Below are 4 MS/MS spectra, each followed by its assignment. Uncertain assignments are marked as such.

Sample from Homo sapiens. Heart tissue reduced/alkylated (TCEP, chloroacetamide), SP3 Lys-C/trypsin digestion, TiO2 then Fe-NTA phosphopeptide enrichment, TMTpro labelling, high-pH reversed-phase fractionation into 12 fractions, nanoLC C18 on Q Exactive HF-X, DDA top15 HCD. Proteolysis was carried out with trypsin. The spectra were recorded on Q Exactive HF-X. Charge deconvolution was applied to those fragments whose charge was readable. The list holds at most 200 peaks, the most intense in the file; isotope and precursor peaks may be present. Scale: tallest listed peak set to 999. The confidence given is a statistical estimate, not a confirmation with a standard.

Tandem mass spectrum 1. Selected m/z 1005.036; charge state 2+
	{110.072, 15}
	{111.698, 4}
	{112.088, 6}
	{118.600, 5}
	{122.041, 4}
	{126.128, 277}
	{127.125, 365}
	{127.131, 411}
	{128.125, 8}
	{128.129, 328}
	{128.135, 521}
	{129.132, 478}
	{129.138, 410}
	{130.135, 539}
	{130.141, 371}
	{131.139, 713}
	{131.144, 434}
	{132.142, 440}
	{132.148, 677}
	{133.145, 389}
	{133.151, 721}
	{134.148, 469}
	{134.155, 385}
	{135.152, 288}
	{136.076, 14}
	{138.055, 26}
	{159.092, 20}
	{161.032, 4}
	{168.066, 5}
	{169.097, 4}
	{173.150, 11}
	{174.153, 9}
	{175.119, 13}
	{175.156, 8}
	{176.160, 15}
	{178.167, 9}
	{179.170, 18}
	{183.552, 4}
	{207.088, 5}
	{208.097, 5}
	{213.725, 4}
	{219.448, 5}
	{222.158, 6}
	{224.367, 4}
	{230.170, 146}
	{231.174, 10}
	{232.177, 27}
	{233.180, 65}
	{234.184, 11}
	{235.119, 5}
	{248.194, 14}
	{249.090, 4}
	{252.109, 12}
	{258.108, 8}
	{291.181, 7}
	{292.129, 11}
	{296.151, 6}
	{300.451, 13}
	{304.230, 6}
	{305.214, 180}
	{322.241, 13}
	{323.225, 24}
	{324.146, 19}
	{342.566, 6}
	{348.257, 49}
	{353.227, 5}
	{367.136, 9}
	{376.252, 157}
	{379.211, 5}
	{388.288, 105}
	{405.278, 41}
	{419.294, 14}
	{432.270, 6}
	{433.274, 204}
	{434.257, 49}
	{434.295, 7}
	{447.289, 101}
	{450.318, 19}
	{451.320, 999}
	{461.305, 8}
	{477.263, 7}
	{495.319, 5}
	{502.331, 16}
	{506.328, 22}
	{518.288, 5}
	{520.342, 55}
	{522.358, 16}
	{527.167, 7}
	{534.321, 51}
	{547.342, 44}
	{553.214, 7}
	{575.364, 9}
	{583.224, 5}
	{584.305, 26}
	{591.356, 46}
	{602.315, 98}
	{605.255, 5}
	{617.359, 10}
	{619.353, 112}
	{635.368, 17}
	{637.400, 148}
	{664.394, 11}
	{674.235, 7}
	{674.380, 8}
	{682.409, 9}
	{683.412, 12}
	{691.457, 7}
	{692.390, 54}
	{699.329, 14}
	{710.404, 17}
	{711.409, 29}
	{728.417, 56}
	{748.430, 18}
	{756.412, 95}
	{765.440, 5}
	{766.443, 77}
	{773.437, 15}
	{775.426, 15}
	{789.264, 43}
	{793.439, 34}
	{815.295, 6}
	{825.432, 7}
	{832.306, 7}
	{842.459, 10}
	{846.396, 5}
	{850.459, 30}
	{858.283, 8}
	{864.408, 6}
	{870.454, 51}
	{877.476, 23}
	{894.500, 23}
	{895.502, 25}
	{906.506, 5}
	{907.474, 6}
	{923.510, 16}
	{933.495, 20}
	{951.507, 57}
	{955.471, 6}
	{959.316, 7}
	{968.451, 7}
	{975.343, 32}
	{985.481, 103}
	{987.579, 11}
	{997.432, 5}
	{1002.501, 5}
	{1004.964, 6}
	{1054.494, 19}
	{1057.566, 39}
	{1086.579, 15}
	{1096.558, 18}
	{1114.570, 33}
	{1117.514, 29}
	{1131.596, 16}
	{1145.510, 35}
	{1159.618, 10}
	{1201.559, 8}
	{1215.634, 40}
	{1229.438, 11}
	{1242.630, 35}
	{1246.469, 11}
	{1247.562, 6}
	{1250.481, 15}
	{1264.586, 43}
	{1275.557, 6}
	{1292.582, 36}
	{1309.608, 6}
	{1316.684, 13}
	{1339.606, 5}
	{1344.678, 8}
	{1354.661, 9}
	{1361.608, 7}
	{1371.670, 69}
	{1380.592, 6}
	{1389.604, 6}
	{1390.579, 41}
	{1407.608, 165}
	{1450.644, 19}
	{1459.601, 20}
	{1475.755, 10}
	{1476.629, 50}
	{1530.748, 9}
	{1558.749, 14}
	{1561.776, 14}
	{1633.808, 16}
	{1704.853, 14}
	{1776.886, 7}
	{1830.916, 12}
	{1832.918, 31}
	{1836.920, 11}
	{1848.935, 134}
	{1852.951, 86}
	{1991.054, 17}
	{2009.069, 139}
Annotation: y1+ +K[+304.2071] (451.320), y2+ +W (637.400), y3+ +E (766.443), y4+ +Q (894.500), y5+ +Y (1057.566), y7+ +GT (1215.634), y8+ +T (1316.684), y11+ +SGT (1561.776), b1+ +[+304.2071]-A (376.252), b2+ +A (447.289), b3+ +S (534.321), b5+ +GT (692.390), b6+ +T (793.439), b7+ +G (850.459), b8+ +T (951.507), b9+ +Y (1114.570), b10+ +Q (1242.630), b11+ +E (1371.670), y1-NH3+ (434.295), y3-H2O+ (748.430), y4-NH3+ (877.476), b5-H2O+ (674.380), b6-H2O+ (775.426), b8-H2O+ (933.495), b9-H2O+ (1096.558), a1+ (348.257), a2+ (419.294), a3+ (506.328), a5+ (664.394), a6+ (765.440), a8+ (923.510), a9+ (1086.579), internal QE (258.108), internal YQ (292.129), imm Y (136.076), imm W (159.092), whole tag (305.214), tag reporter (126.128), tag reporter (127.125), tag reporter (127.131), tag reporter (128.125), tag reporter (128.129), tag reporter (128.135), tag reporter (129.132), tag reporter (129.138), tag reporter (130.135), tag reporter (130.141), tag reporter (131.139), tag reporter (131.144), tag reporter (132.142), tag reporter (132.148), tag reporter (133.145), tag reporter (133.151), tag reporter (134.148), tag reporter (134.155), tag reporter (135.152), y4+ M+1 (895.502)
Sequences that fit:
  [+304.2071]-AASGTTGTYQEWK[+304.2071] with an M+1 precursor 95%

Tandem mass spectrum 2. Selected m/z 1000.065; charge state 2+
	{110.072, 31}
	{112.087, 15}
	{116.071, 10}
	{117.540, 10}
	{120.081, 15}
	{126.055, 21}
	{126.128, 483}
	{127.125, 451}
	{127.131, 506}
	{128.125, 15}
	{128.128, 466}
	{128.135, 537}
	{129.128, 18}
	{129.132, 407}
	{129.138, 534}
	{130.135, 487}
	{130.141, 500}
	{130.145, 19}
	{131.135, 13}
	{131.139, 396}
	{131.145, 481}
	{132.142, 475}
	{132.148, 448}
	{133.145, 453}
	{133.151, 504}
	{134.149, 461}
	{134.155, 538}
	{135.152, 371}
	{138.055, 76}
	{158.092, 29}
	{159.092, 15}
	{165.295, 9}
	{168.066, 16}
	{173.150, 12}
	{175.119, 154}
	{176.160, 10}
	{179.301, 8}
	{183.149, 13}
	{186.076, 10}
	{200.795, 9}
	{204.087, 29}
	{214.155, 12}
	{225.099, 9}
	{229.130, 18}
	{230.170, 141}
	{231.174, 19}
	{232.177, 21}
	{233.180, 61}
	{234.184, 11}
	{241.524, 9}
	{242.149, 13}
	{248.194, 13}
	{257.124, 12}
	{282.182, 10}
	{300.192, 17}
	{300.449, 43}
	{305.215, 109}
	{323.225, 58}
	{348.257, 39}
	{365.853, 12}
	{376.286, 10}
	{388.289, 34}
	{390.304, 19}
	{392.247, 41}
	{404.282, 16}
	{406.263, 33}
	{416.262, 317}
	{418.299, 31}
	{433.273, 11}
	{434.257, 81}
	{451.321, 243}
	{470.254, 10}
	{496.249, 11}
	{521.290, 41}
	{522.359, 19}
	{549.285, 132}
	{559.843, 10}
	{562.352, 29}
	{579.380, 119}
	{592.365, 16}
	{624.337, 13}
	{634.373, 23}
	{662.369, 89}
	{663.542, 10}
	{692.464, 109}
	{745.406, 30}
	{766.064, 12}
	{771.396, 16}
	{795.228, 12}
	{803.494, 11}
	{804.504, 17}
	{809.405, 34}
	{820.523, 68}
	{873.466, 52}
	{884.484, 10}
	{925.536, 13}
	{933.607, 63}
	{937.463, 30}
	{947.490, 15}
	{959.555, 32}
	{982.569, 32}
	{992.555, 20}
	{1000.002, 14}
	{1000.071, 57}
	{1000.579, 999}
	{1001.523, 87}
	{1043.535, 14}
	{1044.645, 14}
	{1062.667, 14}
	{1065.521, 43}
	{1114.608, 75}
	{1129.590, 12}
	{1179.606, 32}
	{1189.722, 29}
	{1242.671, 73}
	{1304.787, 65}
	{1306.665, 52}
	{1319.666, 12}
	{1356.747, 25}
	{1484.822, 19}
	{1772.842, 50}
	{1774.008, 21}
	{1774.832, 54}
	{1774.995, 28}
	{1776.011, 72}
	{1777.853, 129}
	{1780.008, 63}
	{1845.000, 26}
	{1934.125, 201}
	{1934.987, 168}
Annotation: y1+ +K[+304.2071] (451.321), y2+ +Q (579.380), y3+ +I (692.464), y4+ +Q (820.523), y5+ +L (933.607), y7+ +QQ (1189.722), b1+ +[+304.2071]-E (434.257), b2+ +D (549.285), b3+ +L (662.369), b4+ +M[+15.9949] (809.405), b5+ +Q (937.463), b6+ +Q (1065.521), b8+ +LQ (1306.665), y2-NH3+ (562.352), y4-NH3+ (803.494), y6-NH3+ (1044.645), b4-CH4SO+ (745.406), b5-CH4SO+ (873.466), b6-CH4SO+ (1001.523), b7-CH4SO+ (1114.608), b8-CH4SO+ (1242.671), a1+ (406.263), a2+ (521.290), a3+ (634.373), whole tag (305.215), tag reporter (126.128), tag reporter (127.125), tag reporter (127.131), tag reporter (128.125), tag reporter (128.128), tag reporter (128.135), tag reporter (129.128), tag reporter (129.132), tag reporter (129.138), tag reporter (130.135), tag reporter (130.141), tag reporter (130.145), tag reporter (131.135), tag reporter (131.139), tag reporter (131.145), tag reporter (132.142), tag reporter (132.148), tag reporter (133.145), tag reporter (133.151), tag reporter (134.149), tag reporter (134.155), tag reporter (135.152), y4-NH3+ M+1 (804.504)
Sequences that fit:
  [+304.2071]-EDLM[+15.9949]QQLQIQK[+304.2071] with an M+1 precursor 99%

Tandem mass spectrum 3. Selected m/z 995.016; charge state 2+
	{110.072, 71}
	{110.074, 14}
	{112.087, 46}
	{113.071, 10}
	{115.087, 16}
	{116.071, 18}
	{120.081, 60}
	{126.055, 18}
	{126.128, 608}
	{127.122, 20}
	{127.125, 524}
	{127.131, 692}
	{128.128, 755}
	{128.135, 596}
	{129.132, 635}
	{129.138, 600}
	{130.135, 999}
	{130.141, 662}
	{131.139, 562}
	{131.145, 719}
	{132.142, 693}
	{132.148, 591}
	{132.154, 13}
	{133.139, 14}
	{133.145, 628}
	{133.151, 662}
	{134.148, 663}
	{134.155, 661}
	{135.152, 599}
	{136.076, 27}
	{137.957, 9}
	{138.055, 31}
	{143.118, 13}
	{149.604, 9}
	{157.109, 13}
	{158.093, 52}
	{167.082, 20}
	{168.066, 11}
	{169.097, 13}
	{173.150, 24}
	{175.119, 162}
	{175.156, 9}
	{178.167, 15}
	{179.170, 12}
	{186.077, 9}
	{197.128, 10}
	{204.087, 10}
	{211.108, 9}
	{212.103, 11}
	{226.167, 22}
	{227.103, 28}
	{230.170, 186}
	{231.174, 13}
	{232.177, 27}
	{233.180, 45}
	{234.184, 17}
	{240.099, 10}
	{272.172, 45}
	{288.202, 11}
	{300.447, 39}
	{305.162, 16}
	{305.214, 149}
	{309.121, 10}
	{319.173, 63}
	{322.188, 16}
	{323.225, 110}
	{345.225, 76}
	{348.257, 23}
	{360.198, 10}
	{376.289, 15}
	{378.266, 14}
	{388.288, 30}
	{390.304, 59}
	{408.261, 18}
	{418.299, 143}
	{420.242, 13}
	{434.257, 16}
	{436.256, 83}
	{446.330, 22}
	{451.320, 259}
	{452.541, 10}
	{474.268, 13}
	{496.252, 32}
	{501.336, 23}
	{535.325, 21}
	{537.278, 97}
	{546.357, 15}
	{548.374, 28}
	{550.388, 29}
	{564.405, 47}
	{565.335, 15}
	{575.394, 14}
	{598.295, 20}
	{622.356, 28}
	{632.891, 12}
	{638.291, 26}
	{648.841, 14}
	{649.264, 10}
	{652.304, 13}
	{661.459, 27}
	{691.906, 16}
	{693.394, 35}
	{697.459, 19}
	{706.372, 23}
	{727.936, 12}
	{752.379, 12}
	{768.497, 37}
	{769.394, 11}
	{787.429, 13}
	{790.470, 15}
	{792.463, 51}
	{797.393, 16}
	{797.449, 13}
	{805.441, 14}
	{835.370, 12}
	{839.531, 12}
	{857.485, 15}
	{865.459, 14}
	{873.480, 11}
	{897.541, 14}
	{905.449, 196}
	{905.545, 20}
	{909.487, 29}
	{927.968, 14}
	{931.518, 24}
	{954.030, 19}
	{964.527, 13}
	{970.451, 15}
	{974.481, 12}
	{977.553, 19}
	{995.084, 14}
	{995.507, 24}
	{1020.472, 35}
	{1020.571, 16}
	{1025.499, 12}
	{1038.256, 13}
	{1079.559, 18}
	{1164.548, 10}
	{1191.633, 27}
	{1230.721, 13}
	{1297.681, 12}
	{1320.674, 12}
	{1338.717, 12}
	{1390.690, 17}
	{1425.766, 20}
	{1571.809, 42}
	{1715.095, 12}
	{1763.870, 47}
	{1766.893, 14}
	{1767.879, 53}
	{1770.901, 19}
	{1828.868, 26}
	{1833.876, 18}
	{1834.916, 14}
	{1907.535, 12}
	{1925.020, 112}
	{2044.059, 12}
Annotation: y1+ +R (175.119), y2+ +F (322.188), y4+ +QS (537.278), y5+ +D (652.304), b1+ +[+304.2071]-M (436.256), b2+ +V (535.325), b3+ +S (622.356), b4+ +A (693.394), b5+ +V (792.463), b6+ +L (905.545), y1-H2O+ (157.109), y1-NH3+ (158.093), y2-NH3+ (305.162), y8-CH4SO+ (905.449), a1+ (408.261), imm R-NH3 (112.087), imm F (120.081), whole tag (305.214), tag reporter (126.128), tag reporter (127.122), tag reporter (127.125), tag reporter (127.131), tag reporter (128.128), tag reporter (128.135), tag reporter (129.132), tag reporter (129.138), tag reporter (130.135), tag reporter (130.141), tag reporter (131.139), tag reporter (131.145), tag reporter (132.142), tag reporter (132.148), tag reporter (132.154), tag reporter (133.139), tag reporter (133.145), tag reporter (133.151), tag reporter (134.148), tag reporter (134.155), tag reporter (135.152)
Sequences that fit:
  [+304.2071]-MVSAVLNGM[+15.9949]LDQSFR with an M+1 precursor 60%
  [+304.2071]-MVSAVLN[+0.9840]GM[+15.9949]LDQSFR 35%
The extra dalton could be deamidation or an isotope peak.

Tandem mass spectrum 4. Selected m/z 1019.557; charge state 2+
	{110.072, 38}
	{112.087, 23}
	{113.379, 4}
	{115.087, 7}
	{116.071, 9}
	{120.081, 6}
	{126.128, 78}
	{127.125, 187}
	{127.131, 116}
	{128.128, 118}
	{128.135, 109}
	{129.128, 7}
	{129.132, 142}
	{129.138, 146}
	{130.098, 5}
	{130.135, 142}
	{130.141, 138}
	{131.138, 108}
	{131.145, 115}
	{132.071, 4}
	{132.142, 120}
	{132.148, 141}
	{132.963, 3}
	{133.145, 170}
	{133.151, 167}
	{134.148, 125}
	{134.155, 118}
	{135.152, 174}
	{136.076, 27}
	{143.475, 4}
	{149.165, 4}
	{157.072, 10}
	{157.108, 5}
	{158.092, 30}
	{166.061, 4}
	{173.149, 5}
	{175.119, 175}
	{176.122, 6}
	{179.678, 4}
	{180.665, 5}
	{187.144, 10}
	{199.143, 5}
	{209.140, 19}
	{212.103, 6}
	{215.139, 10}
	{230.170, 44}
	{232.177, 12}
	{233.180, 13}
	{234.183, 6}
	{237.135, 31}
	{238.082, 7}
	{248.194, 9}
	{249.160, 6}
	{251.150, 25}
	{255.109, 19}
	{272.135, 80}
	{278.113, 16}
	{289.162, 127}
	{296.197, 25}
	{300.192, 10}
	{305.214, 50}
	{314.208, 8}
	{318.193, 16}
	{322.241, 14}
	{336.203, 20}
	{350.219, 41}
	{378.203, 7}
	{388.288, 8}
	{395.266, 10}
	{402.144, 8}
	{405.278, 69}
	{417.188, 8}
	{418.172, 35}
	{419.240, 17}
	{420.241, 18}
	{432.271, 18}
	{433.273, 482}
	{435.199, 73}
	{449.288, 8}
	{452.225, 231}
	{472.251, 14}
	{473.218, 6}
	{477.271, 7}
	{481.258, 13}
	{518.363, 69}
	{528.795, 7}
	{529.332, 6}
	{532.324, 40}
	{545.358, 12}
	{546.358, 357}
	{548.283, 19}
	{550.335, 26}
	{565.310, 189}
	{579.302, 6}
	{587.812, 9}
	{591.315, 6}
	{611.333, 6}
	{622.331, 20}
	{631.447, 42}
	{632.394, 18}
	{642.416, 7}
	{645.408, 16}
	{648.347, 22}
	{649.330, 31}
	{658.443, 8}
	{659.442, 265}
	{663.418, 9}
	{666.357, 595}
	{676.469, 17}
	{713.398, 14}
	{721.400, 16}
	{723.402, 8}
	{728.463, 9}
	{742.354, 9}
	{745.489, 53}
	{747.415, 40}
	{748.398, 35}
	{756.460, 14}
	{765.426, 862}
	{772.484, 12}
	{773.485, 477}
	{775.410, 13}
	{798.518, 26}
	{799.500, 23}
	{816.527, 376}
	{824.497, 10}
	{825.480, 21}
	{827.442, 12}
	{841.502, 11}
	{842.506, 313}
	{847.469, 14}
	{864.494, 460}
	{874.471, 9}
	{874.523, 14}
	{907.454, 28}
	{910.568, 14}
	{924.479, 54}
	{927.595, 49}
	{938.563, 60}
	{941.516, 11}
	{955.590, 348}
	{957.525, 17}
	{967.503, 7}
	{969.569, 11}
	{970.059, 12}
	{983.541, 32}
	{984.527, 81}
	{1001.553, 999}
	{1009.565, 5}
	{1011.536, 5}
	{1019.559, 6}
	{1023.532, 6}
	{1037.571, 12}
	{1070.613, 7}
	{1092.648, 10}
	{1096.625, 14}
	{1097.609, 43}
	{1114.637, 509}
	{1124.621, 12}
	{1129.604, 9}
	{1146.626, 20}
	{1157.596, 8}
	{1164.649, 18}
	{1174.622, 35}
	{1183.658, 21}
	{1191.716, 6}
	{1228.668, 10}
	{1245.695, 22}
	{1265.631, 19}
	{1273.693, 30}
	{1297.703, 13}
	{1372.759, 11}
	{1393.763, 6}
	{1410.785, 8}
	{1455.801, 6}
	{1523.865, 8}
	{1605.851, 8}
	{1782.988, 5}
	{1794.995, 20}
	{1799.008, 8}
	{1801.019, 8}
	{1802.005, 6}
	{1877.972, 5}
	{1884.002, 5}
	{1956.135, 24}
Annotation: y1+ +R (175.119), y2+ +N (289.162), y3+ +Y (452.225), y4+ +L (565.310), y5+ +T (666.357), y6+ +V (765.426), y7+ +V (864.494), y8+ +H (1001.553), y9+ +L (1114.637), y10+ +C[+47.9847] (1265.631), y13+ +LLN (1605.851), b1+ +[+304.2071]-Q (433.273), b2+ +L (546.358), b3+ +L (659.442), b4+ +N (773.485), b5+ +C[+47.9847] (924.479), b6+ +L (1037.571), b7+ +H (1174.622), b7++ (587.812), b8+ +V (1273.693), b9+ +V (1372.759), y1-H2O+ (157.108), y1-NH3+ (158.092), y2-NH3+ (272.135), y3-NH3+ (435.199), y4-NH3+ (548.283), y5-H2O+ (648.347), y5-NH3+ (649.330), y6-H2O+ (747.415), y6-NH3+ (748.398), y7-NH3+ (847.469), y8-H2O+ (983.541), y8-NH3+ (984.527), y9-H2O+ (1096.625), y9-NH3+ (1097.609), b2-NH3+ (529.332), b3-NH3+ (642.416), b4-NH3+ (756.460), b5-NH3+ (907.454), b7-NH3+ (1157.596), b7-NH3++ (579.302), b10-H2O+ (1455.801), a1+ (405.278), a2+ (518.363), a3+ (631.447), a4+ (745.489), a6+ (1009.565), a7+ (1146.626), a8+ (1245.695), prec++ (1019.559), internal TL-CO (187.144), internal VV (199.143), internal HV-CO (209.140), internal TL (215.139), internal HV (237.135), internal LH (251.150), internal YN (278.113), internal VTL-H2O (296.197), internal VVT (300.192), internal VTL (314.208), internal HVV (336.203), internal LHV (350.219), internal TLY (378.203), internal C[+47.9847]LH (402.144), internal LHVV (449.288), internal VTLY (477.271), imm H (110.072), imm R-NH3 (112.087), imm Y (136.076), whole tag (305.214), tag reporter (126.128), tag reporter (127.125), tag reporter (127.131), tag reporter (128.128), tag reporter (128.135), tag reporter (129.128), tag reporter (129.132), tag reporter (129.138), tag reporter (130.135), tag reporter (130.141), tag reporter (131.138), tag reporter (131.145), tag reporter (132.142), tag reporter (132.148), tag reporter (133.145), tag reporter (133.151), tag reporter (134.148), tag reporter (134.155), tag reporter (135.152), y1+ M+1 (176.122)
Sequences that fit:
  [+304.2071]-QLLNC[+47.9847]LHVVTLYNR 40%